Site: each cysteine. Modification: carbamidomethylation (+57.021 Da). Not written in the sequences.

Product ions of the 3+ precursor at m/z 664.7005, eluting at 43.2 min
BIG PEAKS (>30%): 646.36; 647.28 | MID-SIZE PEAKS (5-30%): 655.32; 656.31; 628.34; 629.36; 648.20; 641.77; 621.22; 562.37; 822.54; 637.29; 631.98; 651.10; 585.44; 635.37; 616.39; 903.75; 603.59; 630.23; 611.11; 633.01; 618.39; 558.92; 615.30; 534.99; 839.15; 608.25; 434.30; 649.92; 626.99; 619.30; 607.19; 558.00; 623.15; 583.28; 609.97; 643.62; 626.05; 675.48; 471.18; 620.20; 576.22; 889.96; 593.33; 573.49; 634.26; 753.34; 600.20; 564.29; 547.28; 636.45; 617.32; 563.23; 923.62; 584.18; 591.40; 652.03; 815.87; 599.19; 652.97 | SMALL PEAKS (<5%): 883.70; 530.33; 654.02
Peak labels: [(562.37, "y5"), (822.54, "y7"), (631.98, "y17^3"), (903.75, "y16^2"), (434.30, "y4"), (675.48, "y6"), (923.62, "y8")]
Ranking: {"VSEGDLRKAITFLQSATR": "90%"}
Modified residues: none
Elemental formula: C86H146N26O28
Theoretical neutral mass: 1991.0800 Da
Bond coverage: 7 of 17
Measured neutral mass: 1991.080 Da
Order not fixed by the main ion series: E3-I10, S15-R18

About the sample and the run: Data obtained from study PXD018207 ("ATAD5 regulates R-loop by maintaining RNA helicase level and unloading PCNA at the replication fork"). Sample from Homo sapiens. Experimental condition: strain: HEK293T; material: nuclear extract; treatment: bait Strep-tagII-ATAD5; extract: Strep-Tactin pull-down. Digest: trypsin. Which instrument and fragmentation? Orbitrap Fusion Lumos and CID. The fragment scans are low resolution (about ±0.5 m/z).